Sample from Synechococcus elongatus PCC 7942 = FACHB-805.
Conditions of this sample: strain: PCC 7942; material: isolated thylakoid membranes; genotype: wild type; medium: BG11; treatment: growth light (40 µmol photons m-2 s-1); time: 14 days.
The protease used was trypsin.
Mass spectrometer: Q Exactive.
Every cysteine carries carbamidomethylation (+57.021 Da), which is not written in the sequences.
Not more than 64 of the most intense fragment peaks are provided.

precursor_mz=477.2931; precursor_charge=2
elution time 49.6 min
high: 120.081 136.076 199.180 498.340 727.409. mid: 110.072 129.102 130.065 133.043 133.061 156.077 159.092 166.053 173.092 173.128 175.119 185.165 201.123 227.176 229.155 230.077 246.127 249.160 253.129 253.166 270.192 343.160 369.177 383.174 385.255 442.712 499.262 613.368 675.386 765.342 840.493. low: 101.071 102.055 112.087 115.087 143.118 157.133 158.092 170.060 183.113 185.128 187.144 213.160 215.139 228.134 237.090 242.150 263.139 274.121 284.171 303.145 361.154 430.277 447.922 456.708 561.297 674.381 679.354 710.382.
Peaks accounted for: 229.155 y(2) +PL, 385.255 y(3) +R, 498.340 y(4) +L, 613.368 y(5) +D, 727.409 y(6) +N, 840.493 y(7) +L, 227.176 b(2) +IL, 710.382 y(6)-NH3, 199.180 a(2), 343.160 internal-LND, 499.262 internal-NDLR, 112.087 Imm-R-NH3
Possible sequences:
1. ILNDLRPL (firm)
PTMs: none
Molecular formula: C43H76N12O12
Calculated monoisotopic mass: 952.5706 Da
Share of listed intensity explained: 40%
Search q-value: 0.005
Source protein: Hemolysin secretion protein-like (Synpcc7942_1904, Q31LY5)
Location: 198-205
Precursor neutral mass: 952.572 Da
Termini: one end was not made by the enzyme
Order taken from the database: P7-L8